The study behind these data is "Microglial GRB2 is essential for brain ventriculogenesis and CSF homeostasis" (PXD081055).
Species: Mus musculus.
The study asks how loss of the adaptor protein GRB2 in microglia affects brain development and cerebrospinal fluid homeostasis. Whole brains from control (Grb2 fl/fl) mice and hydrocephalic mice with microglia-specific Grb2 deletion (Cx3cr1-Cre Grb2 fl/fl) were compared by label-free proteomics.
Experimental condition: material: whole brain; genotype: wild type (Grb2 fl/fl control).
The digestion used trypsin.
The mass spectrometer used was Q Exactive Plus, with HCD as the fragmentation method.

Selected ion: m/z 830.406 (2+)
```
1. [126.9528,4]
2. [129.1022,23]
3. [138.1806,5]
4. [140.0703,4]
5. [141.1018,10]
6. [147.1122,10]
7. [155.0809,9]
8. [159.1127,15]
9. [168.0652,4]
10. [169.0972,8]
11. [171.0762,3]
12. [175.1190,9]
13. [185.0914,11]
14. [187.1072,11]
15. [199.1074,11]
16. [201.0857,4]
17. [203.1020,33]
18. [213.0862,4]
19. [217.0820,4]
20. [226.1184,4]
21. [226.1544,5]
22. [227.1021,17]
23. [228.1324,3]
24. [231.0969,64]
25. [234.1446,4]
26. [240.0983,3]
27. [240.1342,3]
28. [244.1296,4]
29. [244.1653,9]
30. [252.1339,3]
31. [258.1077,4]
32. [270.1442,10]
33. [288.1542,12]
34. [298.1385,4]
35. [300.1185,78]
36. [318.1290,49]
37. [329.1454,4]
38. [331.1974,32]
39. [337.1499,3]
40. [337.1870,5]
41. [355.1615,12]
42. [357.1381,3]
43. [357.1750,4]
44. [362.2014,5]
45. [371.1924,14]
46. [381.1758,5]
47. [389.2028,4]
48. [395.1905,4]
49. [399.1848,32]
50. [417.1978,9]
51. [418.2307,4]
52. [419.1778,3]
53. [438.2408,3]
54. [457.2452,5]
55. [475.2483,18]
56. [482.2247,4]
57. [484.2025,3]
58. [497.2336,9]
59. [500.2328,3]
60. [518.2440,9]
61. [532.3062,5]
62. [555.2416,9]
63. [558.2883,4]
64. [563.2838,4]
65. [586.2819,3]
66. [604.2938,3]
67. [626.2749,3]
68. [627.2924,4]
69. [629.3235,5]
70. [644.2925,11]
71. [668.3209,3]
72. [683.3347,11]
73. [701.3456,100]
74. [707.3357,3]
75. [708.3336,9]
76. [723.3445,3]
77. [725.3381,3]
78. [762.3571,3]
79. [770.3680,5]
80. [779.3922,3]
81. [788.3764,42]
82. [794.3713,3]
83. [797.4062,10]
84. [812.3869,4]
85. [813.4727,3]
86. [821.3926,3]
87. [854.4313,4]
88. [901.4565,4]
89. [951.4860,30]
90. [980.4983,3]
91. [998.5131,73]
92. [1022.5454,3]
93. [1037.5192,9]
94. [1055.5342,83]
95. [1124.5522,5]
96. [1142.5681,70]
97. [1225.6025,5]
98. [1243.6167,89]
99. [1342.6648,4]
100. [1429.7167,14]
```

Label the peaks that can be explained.
y1-H2O+ at 129.1022, y1+ at 147.1122, internal-GP at 155.0809, internal-SV-CO at 159.1127, internal-SV-H2O at 169.0972, internal-SP at 185.0914, internal-SV at 187.1072, internal-PE-CO at 199.1074, a2+ at 203.1020, b2-H2O+ at 213.0862, internal-ES at 217.0820, internal-PE at 227.1021, b2+ at 231.0969, y2+ at 234.1446, internal-SVT-H2O at 270.1442, internal-SVT at 288.1542, b3-H2O+ at 300.1185, b3+ at 318.1290, internal-GSPS at 329.1454, y3+ at 331.1974, a4+ at 389.2028, b4-H2O+ at 399.1848, b4+ at 417.1978, y4+ at 418.2307, y5+ at 475.2483, b5-H2O+ at 500.2328, b5+ at 518.2440, internal-PEGSPS at 555.2416, y6-H2O+ at 586.2819, y6+ at 604.2938, b7-H2O+ at 644.2925, y7-H2O+ at 683.3347, y7+ at 701.3456, y8-H2O+ at 770.3680, y8+ at 788.3764, prec-H2O++ at 821.3926, b9-H2O+ at 854.4313, y9+ at 901.4565, y10-H2O+ at 980.4983, y10+ at 998.5131, y11-H2O+ at 1037.5192, y11+ at 1055.5342, y12-H2O+ at 1124.5522, y12+ at 1142.5681, y13-H2O+ at 1225.6025, y13+ at 1243.6167, y15+ at 1429.7167

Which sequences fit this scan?
TESVTSGPLSPEGSPSK (99%)